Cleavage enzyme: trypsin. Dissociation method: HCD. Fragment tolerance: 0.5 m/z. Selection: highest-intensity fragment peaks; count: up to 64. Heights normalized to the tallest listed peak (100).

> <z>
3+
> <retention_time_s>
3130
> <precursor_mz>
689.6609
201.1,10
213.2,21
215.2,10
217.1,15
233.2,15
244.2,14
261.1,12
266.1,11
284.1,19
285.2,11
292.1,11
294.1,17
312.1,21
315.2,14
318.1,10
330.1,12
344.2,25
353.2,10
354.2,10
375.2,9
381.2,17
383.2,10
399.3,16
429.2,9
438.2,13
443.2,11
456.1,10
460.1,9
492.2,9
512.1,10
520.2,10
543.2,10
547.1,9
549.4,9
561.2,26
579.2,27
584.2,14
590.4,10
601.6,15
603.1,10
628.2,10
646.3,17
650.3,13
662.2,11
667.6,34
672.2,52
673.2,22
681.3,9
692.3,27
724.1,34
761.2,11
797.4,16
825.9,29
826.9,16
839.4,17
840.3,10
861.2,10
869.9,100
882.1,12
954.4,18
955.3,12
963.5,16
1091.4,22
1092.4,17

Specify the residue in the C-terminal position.
That is arginine (R).

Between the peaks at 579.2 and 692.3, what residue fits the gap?
Between the peaks lies a gap of 113.1, matching leucine or isoleucine (L/I), for which the residue mass is 113.1.

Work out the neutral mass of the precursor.
The calculation (m/z − 1.00728) × 3 returns 2065.961 Da.

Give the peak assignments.
492.2 (y4), 579.2 (y5), 692.3 (y6), 839.4 (y7), 954.4 (y8), 1091.4 (y9), 667.6 (y11²⁺), 724.1 (y12²⁺), 797.4 (y13²⁺), 825.9 (y14²⁺), 330.1 (b3), 561.2 (y5-H2O), 312.1 (b3-H2O), 840.3 (y7 M+1), 955.3 (y8 M+1), 1092.4 (y9 M+1)

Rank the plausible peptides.
1. ESISGFINQHDFLSAMDR	0.99

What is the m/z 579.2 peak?
The ion observed at m/z 579.2 is y5. It represents the last 5 residues (SAMDR), charge 1+.